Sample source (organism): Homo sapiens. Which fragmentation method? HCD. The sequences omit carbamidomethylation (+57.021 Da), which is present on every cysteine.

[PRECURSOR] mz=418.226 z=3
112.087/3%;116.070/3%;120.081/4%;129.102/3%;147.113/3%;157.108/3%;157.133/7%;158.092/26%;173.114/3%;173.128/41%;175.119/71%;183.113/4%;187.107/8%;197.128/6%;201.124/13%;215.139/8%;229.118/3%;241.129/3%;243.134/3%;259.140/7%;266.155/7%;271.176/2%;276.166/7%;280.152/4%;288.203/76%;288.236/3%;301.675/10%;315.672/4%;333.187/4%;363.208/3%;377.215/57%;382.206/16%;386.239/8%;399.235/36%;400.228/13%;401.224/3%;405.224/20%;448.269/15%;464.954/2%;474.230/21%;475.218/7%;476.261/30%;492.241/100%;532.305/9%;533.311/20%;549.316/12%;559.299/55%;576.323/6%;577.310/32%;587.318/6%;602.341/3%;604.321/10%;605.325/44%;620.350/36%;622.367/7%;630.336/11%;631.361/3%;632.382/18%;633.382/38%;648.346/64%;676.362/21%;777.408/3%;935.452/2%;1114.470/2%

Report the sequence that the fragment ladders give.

Precursor m/z = 418.226, charge = 3+, neutral mass = 1251.656 Da.

y-ion series, C-terminus onward, starting at 19.018 (water plus a proton):
y1 175.119: +156.101 = R
y2 276.166: +101.047 = T
y3 377.215: +101.049 = T
y4 492.241: +115.026 = D
y5 605.325: +113.084 = L/I
y6 676.362: +71.037 = A
y7 777.408: +101.046 = T
Remainder from the last y ion to MH+: 475.26 = residues not identified by this step

b fragments, read from the N-terminus, starting with one proton (1.007):
b 405.224: +404.217 = residues not identified by this step
b 476.261: +71.037 = A
b 577.310: +101.049 = T
b 648.346: +71.036 = A

Reading, N- to C-terminus: [404.217]ATALDTTR (unresolved stretches are given as masses). L = Leu or Ile.

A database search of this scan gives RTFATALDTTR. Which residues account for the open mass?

RTF weighs 404.217, for the gap of 404.217.
Peptide mass: 1251.657 Da (calculated).

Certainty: high
Matched peaks:
175.119 → y1
276.166 → y2
377.215 → y3
492.241 → y4
605.325 → y5
676.362 → y6
777.408 → y7
405.224 → b3
476.261 → b4
577.310 → b5
648.346 → b6
157.108 → y1-H2O
158.092 → y1-NH3
259.140 → y2-NH3
474.230 → y4-H2O
475.218 → y4-NH3
587.318 → y5-H2O
241.129 → b2-NH3
559.299 → b5-H2O
280.152 → b5-H2O++
630.336 → b6-H2O
315.672 → b6-H2O++
448.269 → a4
549.316 → a5
620.350 → a6
201.124 → LD-CO internal
229.118 → LD internal
112.087 → R-NH3 immonium
120.081 → F immonium